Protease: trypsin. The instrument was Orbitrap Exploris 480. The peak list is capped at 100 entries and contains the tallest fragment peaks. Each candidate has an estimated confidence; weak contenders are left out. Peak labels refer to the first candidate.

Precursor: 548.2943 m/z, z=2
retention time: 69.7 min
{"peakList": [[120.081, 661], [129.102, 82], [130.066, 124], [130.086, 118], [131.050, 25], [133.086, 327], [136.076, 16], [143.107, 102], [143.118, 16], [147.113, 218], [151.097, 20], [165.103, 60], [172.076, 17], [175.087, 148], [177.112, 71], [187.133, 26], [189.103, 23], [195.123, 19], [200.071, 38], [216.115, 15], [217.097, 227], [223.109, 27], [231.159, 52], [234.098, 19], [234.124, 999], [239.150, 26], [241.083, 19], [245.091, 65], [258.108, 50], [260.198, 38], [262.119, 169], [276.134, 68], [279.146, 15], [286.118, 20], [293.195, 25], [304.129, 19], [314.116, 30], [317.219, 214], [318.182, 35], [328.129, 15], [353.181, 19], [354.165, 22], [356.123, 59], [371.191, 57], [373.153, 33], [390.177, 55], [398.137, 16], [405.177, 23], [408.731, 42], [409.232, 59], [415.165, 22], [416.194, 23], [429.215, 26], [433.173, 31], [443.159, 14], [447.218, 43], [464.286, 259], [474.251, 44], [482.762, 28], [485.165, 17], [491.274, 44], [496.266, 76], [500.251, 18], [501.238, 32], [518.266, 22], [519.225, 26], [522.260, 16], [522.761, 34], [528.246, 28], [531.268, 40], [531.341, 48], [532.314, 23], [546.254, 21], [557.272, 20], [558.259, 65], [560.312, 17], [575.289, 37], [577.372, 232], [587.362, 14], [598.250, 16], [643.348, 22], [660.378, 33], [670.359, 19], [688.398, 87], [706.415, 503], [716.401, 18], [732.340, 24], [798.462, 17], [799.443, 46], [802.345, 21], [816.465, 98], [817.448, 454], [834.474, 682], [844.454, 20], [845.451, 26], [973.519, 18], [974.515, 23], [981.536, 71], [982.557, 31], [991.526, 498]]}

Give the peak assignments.
y1 +K: 147.113
y2 +I: 260.198
y3 +G: 317.219
y4 +F: 464.286
y5 +L: 577.372
y6 +E: 706.415
y7 +Q: 834.474
y8 +F: 981.536
y8++: 491.274
b2 +NF: 262.119
b3 +Q: 390.177
b4 +E: 519.225
y1-H2O: 129.102
y1-NH3: 130.086
y6-H2O: 688.398
y7-H2O: 816.465
y7-NH3: 817.448
y7-H2O++: 408.731
y8-NH3++: 482.762
b2-NH3: 245.091
b3-NH3: 373.153
a2: 234.124
QE internal: 258.108
FQ internal: 276.134
LFG internal: 318.182
QEL-H2O internal: 353.181
QEL internal: 371.191
FQE internal: 405.177
Imm-F: 120.081

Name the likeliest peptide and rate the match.
1) NFQELFGIK 0.99